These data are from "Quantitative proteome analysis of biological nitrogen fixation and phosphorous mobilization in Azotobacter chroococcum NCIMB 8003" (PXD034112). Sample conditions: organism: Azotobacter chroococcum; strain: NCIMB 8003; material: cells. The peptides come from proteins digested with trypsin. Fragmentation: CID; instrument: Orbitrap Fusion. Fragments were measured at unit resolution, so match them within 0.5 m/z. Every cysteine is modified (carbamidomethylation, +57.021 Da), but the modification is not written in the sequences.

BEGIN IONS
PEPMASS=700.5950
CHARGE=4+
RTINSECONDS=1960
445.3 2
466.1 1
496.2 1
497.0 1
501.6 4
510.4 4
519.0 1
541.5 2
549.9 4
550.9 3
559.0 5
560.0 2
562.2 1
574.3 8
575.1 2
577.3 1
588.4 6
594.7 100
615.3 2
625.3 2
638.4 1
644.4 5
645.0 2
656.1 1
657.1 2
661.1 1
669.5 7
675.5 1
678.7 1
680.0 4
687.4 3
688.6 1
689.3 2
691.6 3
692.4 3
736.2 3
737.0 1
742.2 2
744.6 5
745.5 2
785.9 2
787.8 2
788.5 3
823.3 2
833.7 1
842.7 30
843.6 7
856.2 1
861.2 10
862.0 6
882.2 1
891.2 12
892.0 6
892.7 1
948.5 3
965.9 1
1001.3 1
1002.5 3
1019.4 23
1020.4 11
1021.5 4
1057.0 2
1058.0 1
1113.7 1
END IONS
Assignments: {"445.3": "y4", "574.3": "y5", "575.1": "y5 iso1", "594.7": "y16³⁺", "669.5": "y6-H2O", "680.0": "y12²⁺", "687.4": "y6", "744.6": "y13²⁺", "788.5": "y7", "842.7": "y15²⁺", "861.2": "y23³⁺", "891.2": "y16²⁺", "948.5": "b8", "1019.4": "b9", "1020.4": "b9 iso1", "1057.0": "b19²⁺"}
Peptide call: SMDNEENKAPPVEEQKGQTIEAQAR (confidence 99%)
Formula: C114H187N35O45S
Calculated monoisotopic mass: 2798.3141 Da
Mass error: +13.1 ppm
Backbone bonds with an ion: 10 of 24
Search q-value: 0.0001
Stretches of unproven order: S1-M2, D3-K8, P11-V12, E14-Q18, A22-R25